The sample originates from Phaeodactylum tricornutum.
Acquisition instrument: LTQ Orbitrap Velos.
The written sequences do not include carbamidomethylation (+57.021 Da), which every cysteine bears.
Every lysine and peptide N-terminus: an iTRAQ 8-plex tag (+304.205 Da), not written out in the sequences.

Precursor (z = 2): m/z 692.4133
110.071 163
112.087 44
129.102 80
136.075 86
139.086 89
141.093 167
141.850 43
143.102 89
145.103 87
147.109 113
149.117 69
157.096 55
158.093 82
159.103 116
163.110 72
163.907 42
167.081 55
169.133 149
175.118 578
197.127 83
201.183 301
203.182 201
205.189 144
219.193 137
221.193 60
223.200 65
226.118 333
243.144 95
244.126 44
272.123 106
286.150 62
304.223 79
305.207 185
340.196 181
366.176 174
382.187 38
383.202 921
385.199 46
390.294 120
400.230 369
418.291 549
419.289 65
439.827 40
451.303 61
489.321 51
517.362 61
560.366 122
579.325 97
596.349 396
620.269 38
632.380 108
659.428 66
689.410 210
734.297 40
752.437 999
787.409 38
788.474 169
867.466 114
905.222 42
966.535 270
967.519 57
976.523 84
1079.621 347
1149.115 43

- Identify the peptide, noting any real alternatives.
  IVDRQRHR (confidence 99%)

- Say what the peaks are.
  752.437 → y5
175.118 → y1
418.291 → b1
596.349 → y4
966.535 → y7
305.207 → intact tag
788.474 → b4
110.071 → immonium H
390.294 → a1
867.466 → y6
632.380 → b3
579.325 → y4-NH3
158.093 → y1-NH3
419.289 → b1 13C
517.362 → b2
112.087 → immonium R-NH3

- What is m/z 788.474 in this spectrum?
  m/z 788.474 represents b4, namely the first 4 residues (IVDR), charge 1+.